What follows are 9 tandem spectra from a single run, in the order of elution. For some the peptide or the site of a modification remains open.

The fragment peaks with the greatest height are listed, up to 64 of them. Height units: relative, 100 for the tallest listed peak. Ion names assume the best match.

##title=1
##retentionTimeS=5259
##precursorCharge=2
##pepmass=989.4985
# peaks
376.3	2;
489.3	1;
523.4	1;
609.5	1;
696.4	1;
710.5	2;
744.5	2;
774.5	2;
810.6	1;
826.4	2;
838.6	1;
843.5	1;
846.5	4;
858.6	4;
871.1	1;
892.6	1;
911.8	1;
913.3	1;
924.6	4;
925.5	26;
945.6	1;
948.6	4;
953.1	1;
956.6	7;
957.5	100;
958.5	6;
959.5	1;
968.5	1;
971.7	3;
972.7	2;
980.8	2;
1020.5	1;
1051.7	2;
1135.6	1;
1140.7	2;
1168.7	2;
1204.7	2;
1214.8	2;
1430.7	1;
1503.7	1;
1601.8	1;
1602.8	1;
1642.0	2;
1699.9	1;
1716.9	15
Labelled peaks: 846.5 = y15^2+, 980.8 = prec-H2O^2+, 1140.7 = a9, 1716.9 = b14
Candidate: [TMT6plex]-GPPQSPVFEGVYNN[Deamidated]SR
ID confidence: weak, 55%
Alternatives: [TMT6plex]-GPPQSPVFEGVYN[Deamidated]NSR - very weak, 20%
The fragments leave the site open.

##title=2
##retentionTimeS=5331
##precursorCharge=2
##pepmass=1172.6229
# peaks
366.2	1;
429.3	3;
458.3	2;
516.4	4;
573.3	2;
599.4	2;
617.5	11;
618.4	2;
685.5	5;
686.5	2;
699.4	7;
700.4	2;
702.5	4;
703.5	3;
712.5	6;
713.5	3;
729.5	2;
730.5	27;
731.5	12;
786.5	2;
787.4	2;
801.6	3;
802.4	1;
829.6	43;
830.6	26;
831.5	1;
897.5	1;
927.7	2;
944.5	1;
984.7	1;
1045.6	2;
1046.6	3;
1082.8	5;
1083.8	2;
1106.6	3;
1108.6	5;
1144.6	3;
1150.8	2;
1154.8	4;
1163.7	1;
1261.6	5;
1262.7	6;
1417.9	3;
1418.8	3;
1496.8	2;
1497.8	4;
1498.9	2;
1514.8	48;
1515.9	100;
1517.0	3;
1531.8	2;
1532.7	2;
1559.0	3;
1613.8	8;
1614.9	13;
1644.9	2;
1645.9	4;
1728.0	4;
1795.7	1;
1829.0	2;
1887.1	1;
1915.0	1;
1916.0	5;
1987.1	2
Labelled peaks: 429.3 = b3, 458.3 = y4, 516.4 = b4, 599.4 = b5-H2O, 617.5 = b5, 618.4 = b5 13C, 699.4 = y7, 700.4 = y7 13C, 702.5 = a6, 712.5 = b6-H2O, 730.5 = b6, 731.5 = b6 13C, 786.5 = y8, 801.6 = a7, 829.6 = b7, 830.6 = b7 13C, 944.5 = y10, 1045.6 = y11, 1082.8 = b10, 1083.8 = b10 13C, 1261.6 = y13, 1417.9 = y15, 1418.8 = y15 13C, 1496.8 = y16-H2O, 1497.8 = y16-NH3, 1498.9 = y16-NH3 13C, 1514.8 = y16, 1613.8 = y17, 1644.9 = b16
Candidate: [TMT6plex]-GAASTLVPGVSETSASPGSPSVR selected as M+1
ID confidence: very strong, 99%
Alternatives: nothing close
Mods: a TMT 6/10/11-plex tag on the N-terminus; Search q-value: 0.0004; Order taken from the database: G1-A3, G9-V10, S11-E12, S14-A15, P17-S19, P20-R23

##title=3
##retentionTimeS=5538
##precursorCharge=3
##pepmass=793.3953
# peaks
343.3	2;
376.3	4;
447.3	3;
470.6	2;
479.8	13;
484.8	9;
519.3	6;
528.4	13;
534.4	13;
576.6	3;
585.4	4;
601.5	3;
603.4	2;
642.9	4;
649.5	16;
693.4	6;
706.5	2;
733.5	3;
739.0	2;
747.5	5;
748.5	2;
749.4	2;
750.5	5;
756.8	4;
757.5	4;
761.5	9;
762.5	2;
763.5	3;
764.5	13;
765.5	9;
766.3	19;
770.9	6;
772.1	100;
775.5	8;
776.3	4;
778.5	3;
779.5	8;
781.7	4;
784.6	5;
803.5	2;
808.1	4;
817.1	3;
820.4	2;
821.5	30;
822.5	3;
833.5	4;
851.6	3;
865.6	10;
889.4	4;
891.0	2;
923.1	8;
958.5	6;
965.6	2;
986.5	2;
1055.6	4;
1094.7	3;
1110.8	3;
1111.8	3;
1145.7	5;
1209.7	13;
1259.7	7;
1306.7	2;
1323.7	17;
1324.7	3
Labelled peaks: 343.3 = b1, 376.3 = y1, 447.3 = y2, 479.8 = y7^2+, 528.4 = y8^2+, 534.4 = y3, 603.4 = b3, 642.9 = y10^2+, 649.5 = y4, 750.5 = b4, 764.5 = y5, 779.5 = b11^2+, 803.5 = y6-H2O, 808.1 = b12^2+, 821.5 = y6, 822.5 = y6 13C, 833.5 = b5-H2O, 851.6 = b5, 865.6 = b13^2+, 923.1 = b14^2+, 958.5 = y7, 965.6 = b6, 1055.6 = y8, 1094.7 = b7, 1209.7 = b8, 1306.7 = b9-NH3, 1323.7 = b9, 1324.7 = b9 13C
Candidate: [TMT6plex]-IM[Oxidation]LFTNEDNPHGN[Deamidated]DSAK[TMT6plex]
ID confidence: strong, 95%
Alternatives: nothing close
Mods: a TMT 6/10/11-plex tag on the N-terminus, oxidation on M2, deamidation on N13 and a TMT 6/10/11-plex tag on K17; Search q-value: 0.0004; Order taken from the database: M2-L3

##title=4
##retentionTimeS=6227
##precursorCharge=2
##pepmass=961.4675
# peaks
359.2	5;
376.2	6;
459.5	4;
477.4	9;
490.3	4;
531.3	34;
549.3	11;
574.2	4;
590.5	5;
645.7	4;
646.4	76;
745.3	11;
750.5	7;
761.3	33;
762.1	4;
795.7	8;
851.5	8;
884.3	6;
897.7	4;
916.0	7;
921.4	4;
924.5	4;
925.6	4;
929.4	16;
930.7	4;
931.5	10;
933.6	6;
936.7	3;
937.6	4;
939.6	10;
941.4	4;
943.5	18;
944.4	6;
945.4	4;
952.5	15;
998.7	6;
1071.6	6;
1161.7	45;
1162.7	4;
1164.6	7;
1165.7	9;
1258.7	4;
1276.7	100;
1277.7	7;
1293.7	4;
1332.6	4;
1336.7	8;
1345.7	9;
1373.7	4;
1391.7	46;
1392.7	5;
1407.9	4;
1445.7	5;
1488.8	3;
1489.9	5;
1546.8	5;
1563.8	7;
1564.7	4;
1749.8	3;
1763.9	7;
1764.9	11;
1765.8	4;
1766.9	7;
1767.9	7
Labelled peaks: 359.2 = b1, 376.2 = y1, 477.4 = y2, 531.3 = b3, 590.5 = y3, 646.4 = b4, 750.5 = y4, 761.3 = b5, 851.5 = y5, 924.5 = b6, 952.5 = prec-H2O^2+, 998.7 = y6, 1071.6 = b7, 1161.7 = y7, 1162.7 = y7 13C, 1258.7 = y8-H2O, 1276.7 = y8, 1277.7 = y8 13C, 1332.6 = b9, 1373.7 = y9-H2O, 1391.7 = y9, 1392.7 = y9 13C, 1445.7 = b10, 1488.8 = y10-H2O, 1563.8 = y11, 1564.7 = y11 13C
Candidate: [TMT6plex]-EGDN[Deamidated]DYFTC[Carbamidomethyl]ITK[TMT6plex]
ID confidence: very strong, 98%
Alternatives: nothing close
Mods: a TMT 6/10/11-plex tag on the N-terminus, deamidation on N4, carbamidomethylation on C9 and a TMT 6/10/11-plex tag on K12; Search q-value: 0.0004; Order taken from the database: G2-D3

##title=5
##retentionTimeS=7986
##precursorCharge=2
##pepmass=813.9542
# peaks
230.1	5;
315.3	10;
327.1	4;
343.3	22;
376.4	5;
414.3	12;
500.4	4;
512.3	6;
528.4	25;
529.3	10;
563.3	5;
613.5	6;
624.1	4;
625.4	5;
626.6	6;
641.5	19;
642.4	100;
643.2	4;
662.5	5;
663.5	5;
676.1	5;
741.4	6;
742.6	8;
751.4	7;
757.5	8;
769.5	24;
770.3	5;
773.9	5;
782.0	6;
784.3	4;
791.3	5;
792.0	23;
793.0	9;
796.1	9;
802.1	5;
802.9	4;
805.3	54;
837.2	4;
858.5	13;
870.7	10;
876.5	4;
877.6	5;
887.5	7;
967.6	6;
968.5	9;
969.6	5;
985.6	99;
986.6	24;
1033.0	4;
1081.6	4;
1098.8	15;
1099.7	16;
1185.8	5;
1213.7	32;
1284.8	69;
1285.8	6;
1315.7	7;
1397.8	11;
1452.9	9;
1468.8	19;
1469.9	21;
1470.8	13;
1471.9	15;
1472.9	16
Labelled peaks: -
Candidate: none found

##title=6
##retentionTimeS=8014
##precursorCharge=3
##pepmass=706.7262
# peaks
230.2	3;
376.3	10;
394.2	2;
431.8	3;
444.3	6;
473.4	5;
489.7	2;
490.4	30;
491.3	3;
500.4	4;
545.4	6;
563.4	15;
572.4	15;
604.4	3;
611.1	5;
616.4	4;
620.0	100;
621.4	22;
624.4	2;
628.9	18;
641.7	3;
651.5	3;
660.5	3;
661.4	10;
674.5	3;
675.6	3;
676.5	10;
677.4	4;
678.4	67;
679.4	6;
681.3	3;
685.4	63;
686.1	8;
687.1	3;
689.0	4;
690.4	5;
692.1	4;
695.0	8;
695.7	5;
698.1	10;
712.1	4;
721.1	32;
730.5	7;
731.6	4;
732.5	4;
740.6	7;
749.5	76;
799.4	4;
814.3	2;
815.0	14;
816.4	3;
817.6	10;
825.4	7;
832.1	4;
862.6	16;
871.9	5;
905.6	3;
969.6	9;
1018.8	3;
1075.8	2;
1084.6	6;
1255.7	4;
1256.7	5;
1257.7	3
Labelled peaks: 376.3 = y1, 473.4 = y2-NH3, 490.4 = y2, 491.3 = y2 13C, 545.4 = b3, 563.4 = b9-H2O^2+, 572.4 = b9^2+, 604.4 = y3-NH3, 616.4 = b4, 620.0 = b10-H2O^2+, 621.4 = y3, 628.9 = b10^2+, 651.5 = y10^2+, 660.5 = y4-H2O, 661.4 = y4-NH3, 676.5 = b11-H2O^2+, 678.4 = y4, 679.4 = y4 13C, 685.4 = b11^2+, 695.0 = y11^2+, 721.1 = b12^2+, 730.5 = b5, 732.5 = y5-NH3, 749.5 = y5, 815.0 = b14^2+, 817.6 = b6, 862.6 = y6, 1256.7 = b10, 1257.7 = b10 13C
Candidate: [TMT6plex]-N[Deamidated]TVANSPQTLLAGMNK[TMT6plex]
ID confidence: strong, 95%
Alternatives: nothing close
Mods: a TMT 6/10/11-plex tag on the N-terminus, deamidation on N1 and a TMT 6/10/11-plex tag on K16; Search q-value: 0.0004; Order taken from the database: N1-V3, P7-T9

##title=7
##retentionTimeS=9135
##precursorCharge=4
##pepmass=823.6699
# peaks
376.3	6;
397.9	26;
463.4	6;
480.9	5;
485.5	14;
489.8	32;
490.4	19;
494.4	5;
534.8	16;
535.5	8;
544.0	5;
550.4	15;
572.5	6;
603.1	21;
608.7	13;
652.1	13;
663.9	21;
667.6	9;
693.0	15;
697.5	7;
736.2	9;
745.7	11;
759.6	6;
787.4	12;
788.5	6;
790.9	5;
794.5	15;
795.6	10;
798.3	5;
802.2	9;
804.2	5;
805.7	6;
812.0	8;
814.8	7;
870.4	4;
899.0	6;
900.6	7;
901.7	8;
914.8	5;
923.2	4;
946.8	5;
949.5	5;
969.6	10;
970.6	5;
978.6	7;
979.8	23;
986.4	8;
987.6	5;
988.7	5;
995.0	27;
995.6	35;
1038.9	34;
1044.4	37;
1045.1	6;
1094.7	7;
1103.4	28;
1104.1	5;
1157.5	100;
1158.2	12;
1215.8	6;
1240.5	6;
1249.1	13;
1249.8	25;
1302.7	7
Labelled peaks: 376.3 = y1, 397.9 = y5^2+, 463.4 = y2, 489.8 = y7^2+, 550.4 = y3, 603.1 = y9^2+, 652.1 = b10^2+, 663.9 = y15^3+, 667.6 = y10^2+, 693.0 = y16^3+, 697.5 = y4, 745.7 = y11^2+, 787.4 = b5, 788.5 = b5 13C, 794.5 = y5, 802.2 = y12^2+, 900.6 = b6, 901.7 = b14^2+, 946.8 = y14^2+, 969.6 = b7-H2O, 970.6 = b7-H2O 13C, 978.6 = y7, 979.8 = b15^2+, 995.0 = y15^2+, 1038.9 = y16^2+, 1044.4 = b16^2+, 1103.4 = y17^2+, 1157.5 = b18^2+, 1215.8 = b9, 1249.1 = b20^2+, 1302.7 = b10
Candidate: [TMT6plex]-GEELELSVESPC[Carbamidomethyl]ELREPEPSPFSSK[TMT6plex] selected as M+1
ID confidence: very strong, 99%
Alternatives: nothing close
Mods: a TMT 6/10/11-plex tag on the N-terminus, carbamidomethylation on C12 and a TMT 6/10/11-plex tag on K25; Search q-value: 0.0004; Order taken from the database: G1-E5, S7-V8, C12-E13, P17-E18, P19-S20

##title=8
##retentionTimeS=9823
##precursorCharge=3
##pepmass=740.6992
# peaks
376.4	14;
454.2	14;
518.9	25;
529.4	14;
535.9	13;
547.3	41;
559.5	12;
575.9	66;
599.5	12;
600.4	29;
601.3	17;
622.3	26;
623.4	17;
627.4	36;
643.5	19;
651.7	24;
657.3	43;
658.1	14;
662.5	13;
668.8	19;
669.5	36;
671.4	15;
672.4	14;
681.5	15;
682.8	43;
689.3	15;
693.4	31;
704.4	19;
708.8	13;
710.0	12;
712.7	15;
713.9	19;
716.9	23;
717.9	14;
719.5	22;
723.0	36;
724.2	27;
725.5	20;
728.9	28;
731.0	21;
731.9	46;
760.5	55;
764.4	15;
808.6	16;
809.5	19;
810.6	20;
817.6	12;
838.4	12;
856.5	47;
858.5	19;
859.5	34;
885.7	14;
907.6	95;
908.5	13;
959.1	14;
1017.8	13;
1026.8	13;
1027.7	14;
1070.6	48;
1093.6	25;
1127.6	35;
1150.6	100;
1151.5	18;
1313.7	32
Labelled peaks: 518.9 = y9^2+, 529.4 = b3, 547.3 = y10^2+, 575.9 = y11^2+, 600.4 = b4, 657.3 = y12^2+, 682.8 = b11^2+, 693.4 = y6, 731.0 = y13^2+, 760.5 = b5, 764.4 = b12^2+, 856.5 = y7, 885.7 = b15^2+, 907.6 = b6, 908.5 = b6 13C, 959.1 = b16^2+, 1070.6 = b7, 1093.6 = y10, 1127.6 = b8, 1150.6 = y11, 1151.5 = y11 13C, 1313.7 = y12
Candidate: [TMT6plex]-LSVAC[Carbamidomethyl]FYGGT[Dehydrated]PYGGQFER
ID confidence: moderate, 80%
Alternatives: nothing close

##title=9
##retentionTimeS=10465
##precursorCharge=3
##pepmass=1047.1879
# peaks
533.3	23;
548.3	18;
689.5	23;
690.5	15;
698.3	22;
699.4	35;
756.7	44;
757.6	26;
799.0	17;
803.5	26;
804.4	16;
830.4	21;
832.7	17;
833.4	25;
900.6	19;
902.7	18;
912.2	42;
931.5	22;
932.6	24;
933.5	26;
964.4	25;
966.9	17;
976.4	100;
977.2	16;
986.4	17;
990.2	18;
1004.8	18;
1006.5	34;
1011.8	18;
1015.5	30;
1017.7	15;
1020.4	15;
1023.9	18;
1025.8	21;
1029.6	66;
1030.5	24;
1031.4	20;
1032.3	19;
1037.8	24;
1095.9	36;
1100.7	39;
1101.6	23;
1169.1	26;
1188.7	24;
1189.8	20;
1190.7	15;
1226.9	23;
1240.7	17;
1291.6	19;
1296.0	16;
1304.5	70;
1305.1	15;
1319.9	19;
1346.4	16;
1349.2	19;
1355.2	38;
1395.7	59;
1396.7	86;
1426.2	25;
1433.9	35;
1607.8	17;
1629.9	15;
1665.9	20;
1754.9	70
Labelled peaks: 533.3 = y5, 689.5 = y7, 803.5 = y8, 804.4 = y8 13C, 830.4 = b13^2+, 912.2 = b14^2+, 931.5 = y9, 976.4 = b15^2+, 1011.8 = y19-H2O^2+, 1020.4 = y19^2+, 1100.7 = b8, 1101.6 = b8 13C, 1169.1 = b19^2+, 1188.7 = y12, 1189.8 = y12 13C, 1304.5 = b22^2+
Candidate: [TMT6plex]-M[Oxidation]HPALSAFPSN[Deamidated]IFYEGSLQNGVTAADR
ID confidence: moderate, 65%
Alternatives: nothing close

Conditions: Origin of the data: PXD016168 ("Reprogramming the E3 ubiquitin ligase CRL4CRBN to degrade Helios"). Sample origin: Homo sapiens. Experimental condition: run type: fraction series; strain: Jurkat; material: cells; health: T-cell acute lymphoblastic leukemia cell line; time: 4 hours; tmt channels: vehicle (DMSO) x3, ALV1 1 µM, ALV2 1 µM; fraction: 12. Proteins were subjected to digestion with trypsin. Acquisition: CID on Orbitrap Fusion Lumos. The fragment scans are low resolution (about ±0.5 m/z).